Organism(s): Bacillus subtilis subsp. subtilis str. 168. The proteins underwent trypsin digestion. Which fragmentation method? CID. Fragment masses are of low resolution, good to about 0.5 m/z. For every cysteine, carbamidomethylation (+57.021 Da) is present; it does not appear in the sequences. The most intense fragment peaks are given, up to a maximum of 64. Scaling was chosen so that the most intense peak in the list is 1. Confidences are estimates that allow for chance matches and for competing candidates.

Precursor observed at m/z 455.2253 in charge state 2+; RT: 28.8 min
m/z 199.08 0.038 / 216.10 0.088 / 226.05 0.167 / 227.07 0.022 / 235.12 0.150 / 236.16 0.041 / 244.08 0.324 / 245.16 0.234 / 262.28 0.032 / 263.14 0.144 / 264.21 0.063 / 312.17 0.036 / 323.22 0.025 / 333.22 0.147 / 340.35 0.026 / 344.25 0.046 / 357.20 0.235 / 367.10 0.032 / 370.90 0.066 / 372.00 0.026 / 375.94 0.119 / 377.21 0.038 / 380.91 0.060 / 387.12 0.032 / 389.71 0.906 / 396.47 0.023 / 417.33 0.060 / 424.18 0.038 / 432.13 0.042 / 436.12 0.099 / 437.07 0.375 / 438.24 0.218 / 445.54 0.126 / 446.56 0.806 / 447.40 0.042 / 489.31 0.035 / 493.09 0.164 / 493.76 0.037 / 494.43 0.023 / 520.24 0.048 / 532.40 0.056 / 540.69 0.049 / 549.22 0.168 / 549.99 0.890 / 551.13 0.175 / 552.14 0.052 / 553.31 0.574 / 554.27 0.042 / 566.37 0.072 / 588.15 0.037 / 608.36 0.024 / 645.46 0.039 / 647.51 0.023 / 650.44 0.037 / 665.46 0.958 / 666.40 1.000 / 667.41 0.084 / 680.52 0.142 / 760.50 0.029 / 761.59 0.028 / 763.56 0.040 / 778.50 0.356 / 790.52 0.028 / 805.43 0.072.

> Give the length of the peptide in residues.
The peptide is 7 residues long.

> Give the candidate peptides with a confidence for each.
NELYKGW - 90%

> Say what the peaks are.
666.40 [y5+] | 446.56 [p-H2O++] | 553.31 [y4+] | 244.08 [b2+] | 357.20 [b3+] | 226.05 [b2-H2O+] | 216.10 [a2+] | 667.41 [y5+ isotope] | 520.24 [b4+] | 554.27 [y4+ isotope] | 262.28 [y2+]

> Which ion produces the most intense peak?
You are looking at y5+ at m/z 666.40, which corresponds to the last 5 residues (LYKGW), charge 1+.

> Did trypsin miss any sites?
It contains 1, located after K5.